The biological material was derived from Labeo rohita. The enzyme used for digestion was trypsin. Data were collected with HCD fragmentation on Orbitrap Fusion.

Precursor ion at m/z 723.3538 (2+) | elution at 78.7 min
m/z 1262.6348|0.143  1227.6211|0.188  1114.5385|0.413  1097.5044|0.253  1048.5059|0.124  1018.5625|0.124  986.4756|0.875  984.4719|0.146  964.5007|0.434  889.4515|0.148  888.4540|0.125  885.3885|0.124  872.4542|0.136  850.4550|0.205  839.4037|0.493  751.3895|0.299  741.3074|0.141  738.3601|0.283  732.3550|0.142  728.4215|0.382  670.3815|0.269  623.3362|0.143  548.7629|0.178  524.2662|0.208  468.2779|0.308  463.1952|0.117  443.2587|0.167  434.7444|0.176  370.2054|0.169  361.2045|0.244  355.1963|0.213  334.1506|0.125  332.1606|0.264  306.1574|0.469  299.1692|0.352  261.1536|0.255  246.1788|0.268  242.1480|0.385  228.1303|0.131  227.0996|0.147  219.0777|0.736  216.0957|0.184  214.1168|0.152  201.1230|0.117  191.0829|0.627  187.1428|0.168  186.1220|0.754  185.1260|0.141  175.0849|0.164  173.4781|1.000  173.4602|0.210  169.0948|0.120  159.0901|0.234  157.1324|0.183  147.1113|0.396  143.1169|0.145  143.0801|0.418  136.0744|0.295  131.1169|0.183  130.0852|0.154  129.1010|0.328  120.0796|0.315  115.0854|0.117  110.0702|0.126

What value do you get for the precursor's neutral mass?
Subtract 1.00728 from the m/z and multiply the result by 2: 1444.693 Da.

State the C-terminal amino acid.
K, that is, lysine.

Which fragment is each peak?
mz,ion
147.1113,y1
246.1788,y2
361.2045,y3
524.2662,y4
623.3362,y5
738.3601,y6
839.4037,y7
986.4756,y8
1114.5385,y9
1227.6211,y10
219.0777,b2
332.1606,b3
129.1010,y1-H2O
130.0852,y1-NH3
1097.5044,y9-NH3
548.7629,y9-H2O^2
191.0829,a2
120.0796,immonium F
136.0744,immonium Y

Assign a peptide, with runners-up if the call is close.
SMLQFTDVYDVK (confidence 99%)
Likely also present: ALNALNVYDNIVK [z=2] - b2 185.1260, b3 299.1692, b4 370.2054, y6 751.3895, y7 850.4550, y8 964.5007